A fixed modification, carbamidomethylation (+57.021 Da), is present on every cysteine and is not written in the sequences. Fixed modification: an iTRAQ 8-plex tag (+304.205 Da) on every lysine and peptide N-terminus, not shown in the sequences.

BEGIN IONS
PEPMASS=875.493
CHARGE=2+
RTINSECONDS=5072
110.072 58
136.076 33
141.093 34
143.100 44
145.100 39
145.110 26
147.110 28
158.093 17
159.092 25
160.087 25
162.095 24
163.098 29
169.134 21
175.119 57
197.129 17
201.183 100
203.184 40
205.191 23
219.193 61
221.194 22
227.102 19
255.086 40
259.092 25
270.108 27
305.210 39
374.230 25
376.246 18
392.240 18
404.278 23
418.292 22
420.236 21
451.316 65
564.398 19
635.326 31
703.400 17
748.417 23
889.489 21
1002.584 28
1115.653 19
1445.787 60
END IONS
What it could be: {"SNEILTAIIQGMR": "probable, 90%"}
Theoretical neutral mass: 1748.9762 Da
Matched intensity: 20%
Backbone bonds with an ion: 5 of 12
Protein match: Importin subunit beta-1 (KPNB1, Q14974)
Species: Homo sapiens
Fragment assignments:
mz,ion
158.093,y1-17
175.119,y1
305.210,intact tag
392.240,b1
635.326,b3
748.417,b4
889.489,y8
1002.584,y9
1115.653,y10

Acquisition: Source species: Homo sapiens. Experimental condition: material: uterosacral ligament connective tissue. Protein digestion was performed with trypsin. Instrument | Q Exactive.